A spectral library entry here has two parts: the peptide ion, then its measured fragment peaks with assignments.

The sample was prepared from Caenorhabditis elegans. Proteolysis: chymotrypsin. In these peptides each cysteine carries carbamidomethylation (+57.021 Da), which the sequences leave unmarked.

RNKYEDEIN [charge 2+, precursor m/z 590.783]
129.102	107	?
133.061	298	y1
136.076	188	imm(Y)
197.128	34	?
215.139	36	int(EI-CO)
217.082	48	int(ED-CO)
227.066	46	int(ED-H2O)
229.118	35	y2-NH3
243.134	34	int(EI)
245.077	157	int(ED)
245.129	46	?
246.145	95	y2
271.151	70	b2
288.178	56	?
291.134	132	?
332.183	40	?
389.696	44	?
399.246	77	b3
510.279	88	?
526.318	47	?
534.316	62	a4
544.299	68	b4-H2O
562.311	57	b4
663.358	50	a5
673.343	65	b5-H2O
691.353	386	b5
760.374	84	?
788.370	164	b6-H2O
806.381	671	b6
871.427	73	?
874.444	158	?
889.418	53	?
907.429	419	a7
917.413	175	b7-H2O
919.464	40	?
935.424	999	b7
1002.501	157	?
1020.512	641	a8
1048.509	152	b8
1163.536	53	?
Assignment confidence: confident, 99%

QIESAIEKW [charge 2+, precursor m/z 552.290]
129.066	127	?
129.102	804	?
143.118	276	?
159.092	164	imm(W)
169.134	150	?
171.113	168	?
188.071	377	?
196.145	347	?
197.129	988	?
199.072	125	?
205.097	180	y1
214.155	616	a2
224.140	192	b2-H2O
240.135	822	?
245.186	228	?
258.145	171	?
288.120	144	int(ESA)
333.193	640	y2
353.183	129	b3-H2O
355.199	120	?
383.193	126	?
423.189	227	?
440.215	120	b4-H2O
444.225	162	y3-H2O
462.236	289	y3
465.210	153	?
493.205	441	?
493.242	178	?
511.252	459	b5-H2O
575.320	151	y4
624.337	296	b6-H2O
646.357	122	y5
661.332	999	?
689.327	726	?
733.389	192	y6
753.379	286	b7-H2O
801.401	164	?
862.431	230	y7
933.507	348	?
1085.565	183	?
Assignment confidence: confident, 99%